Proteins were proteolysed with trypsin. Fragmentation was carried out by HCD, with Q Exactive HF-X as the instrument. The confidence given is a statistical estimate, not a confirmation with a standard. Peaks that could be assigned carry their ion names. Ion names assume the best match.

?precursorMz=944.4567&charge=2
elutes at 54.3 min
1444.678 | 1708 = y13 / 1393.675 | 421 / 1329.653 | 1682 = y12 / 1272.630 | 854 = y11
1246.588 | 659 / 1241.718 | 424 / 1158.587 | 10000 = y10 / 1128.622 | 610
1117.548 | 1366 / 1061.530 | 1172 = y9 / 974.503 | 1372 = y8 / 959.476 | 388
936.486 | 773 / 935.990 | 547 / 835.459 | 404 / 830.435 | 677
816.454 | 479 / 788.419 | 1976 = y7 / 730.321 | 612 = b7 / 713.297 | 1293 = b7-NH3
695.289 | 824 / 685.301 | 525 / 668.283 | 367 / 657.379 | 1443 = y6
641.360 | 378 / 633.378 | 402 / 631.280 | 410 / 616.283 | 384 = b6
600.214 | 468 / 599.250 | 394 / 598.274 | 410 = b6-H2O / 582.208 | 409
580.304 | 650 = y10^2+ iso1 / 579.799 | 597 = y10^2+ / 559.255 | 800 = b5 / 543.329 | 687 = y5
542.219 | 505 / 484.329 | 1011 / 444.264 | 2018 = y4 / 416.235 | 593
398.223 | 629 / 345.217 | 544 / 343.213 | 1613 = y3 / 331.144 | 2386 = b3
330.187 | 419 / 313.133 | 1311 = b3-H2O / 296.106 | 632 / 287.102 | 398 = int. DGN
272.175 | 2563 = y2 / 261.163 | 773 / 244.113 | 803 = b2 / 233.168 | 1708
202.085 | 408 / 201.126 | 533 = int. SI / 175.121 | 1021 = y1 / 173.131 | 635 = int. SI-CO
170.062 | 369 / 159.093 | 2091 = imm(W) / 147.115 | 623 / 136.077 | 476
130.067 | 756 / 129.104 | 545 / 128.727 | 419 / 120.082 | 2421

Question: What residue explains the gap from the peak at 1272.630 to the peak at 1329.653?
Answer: It works out to 57.023, which fits glycine (G) (residue mass 57.021).

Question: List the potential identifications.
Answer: WGSIDGNPSWMNVTAPR
P(correct): 0.99

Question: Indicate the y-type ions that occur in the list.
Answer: y1, y2, y3, y4, y5, y6, y7, y8, y9, y10, y11, y12 and y13.

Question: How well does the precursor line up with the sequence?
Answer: The calculated value is m/z 944.4440, and the resulting error is +13.5 ppm.